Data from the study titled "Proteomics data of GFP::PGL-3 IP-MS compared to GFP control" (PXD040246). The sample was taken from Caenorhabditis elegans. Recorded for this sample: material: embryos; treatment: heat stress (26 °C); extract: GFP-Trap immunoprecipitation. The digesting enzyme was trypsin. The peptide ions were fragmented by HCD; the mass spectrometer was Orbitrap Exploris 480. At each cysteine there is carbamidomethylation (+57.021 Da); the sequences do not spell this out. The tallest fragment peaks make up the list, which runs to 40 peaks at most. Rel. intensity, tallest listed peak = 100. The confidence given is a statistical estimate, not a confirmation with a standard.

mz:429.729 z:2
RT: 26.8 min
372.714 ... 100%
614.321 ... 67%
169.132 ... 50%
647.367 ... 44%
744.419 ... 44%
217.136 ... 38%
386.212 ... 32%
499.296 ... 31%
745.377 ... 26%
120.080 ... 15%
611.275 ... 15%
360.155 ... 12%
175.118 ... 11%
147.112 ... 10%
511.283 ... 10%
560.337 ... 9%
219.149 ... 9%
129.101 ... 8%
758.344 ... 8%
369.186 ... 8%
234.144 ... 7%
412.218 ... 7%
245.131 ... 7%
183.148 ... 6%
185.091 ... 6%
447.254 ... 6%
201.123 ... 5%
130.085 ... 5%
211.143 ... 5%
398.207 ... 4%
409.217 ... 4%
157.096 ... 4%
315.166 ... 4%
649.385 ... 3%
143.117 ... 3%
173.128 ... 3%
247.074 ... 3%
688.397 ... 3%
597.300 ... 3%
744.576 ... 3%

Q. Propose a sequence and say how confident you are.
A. {"LMDIPNR": 0.98}

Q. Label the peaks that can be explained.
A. 175.12 y1, 217.14 a2, 245.13 b2, 360.16 b3, 369.19 y3-NH3, 386.21 y3, 499.30 y4, 597.30 y5-NH3, 614.32 y5

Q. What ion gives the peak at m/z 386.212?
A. The signal at m/z 386.212 is annotated y3: the last 3 residues (PNR), charge 1+.

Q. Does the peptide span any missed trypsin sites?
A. None were missed.